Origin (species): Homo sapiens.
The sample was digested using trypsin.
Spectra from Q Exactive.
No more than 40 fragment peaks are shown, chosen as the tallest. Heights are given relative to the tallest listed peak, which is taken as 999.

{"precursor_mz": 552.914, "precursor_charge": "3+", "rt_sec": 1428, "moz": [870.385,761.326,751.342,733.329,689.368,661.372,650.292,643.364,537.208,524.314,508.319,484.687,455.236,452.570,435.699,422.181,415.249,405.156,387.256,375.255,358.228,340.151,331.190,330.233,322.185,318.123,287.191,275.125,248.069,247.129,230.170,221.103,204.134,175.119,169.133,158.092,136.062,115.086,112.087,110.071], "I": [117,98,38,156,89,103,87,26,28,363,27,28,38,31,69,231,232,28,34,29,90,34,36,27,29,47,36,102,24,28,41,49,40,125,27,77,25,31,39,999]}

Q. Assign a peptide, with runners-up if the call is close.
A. (+229.16)-GAGHHHT(+79.97)LDSC(+57.02)R
Match probability: 0.99

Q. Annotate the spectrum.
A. 110.071 [imm H] | 415.249 [b3] | 422.181 [y3] | 733.329 [y6-98] | 175.119 [y1] | 870.385 [y7-98] | 661.372 [a5] | 275.125 [int(HH)] | 358.228 [b2] | 689.368 [b5] | 650.292 [y5] | 158.092 [y1-17] | 435.699 [y7-98^2+] | 318.123 [y2-17] | 230.170 [intact tag] | 112.087 [imm R-17] | 455.236 [b7-98^2+] | 287.191 [b1] | 387.256 [a3] | 537.208 [y4] | 247.129 [int(HH-28)] | 405.156 [y3-17] | 484.687 [y7^2+] | 330.233 [a2] | 248.069 [int(SC(+57.02))]

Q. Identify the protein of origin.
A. Desmocollin-2 (DSC2, Q02487), residues 799 to 810 (other genes whose proteins hold it: 1).

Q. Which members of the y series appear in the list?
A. y1, y3, y4, y5 and y7.

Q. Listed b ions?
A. b1, b2, b3 and b5.